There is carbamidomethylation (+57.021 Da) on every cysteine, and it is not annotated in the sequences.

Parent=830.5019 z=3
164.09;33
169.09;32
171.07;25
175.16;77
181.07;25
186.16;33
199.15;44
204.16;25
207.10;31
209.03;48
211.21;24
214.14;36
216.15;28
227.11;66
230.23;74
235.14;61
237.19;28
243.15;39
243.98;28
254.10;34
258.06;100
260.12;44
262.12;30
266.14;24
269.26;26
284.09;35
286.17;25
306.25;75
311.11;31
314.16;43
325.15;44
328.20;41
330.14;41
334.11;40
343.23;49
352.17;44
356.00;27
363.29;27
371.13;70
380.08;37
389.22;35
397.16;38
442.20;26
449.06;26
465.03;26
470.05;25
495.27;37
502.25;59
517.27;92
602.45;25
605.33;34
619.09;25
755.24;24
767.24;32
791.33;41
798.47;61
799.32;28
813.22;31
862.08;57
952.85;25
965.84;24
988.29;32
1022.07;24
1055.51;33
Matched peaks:
175.16 → y1
199.15 → a2
227.11 → b2
286.17 → y2-NH3
442.20 → y12(3+)
602.45 → y5
755.24 → y21(3+)
798.47 → y7
799.32 → y7 13C
988.29 → b19(2+)
Sequence: LLQLSQGQAVKGNQLLPVSLVKR
Probability correct: 60%
Measured neutral mass: 2488.484 Da

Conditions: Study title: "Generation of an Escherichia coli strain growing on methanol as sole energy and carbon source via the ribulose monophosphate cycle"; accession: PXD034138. The sample under study is from Escherichia coli. Protease used: trypsin. Acquired on Orbitrap Fusion Lumos. Low-resolution MS/MS; allow 0.5 m/z on fragment masses.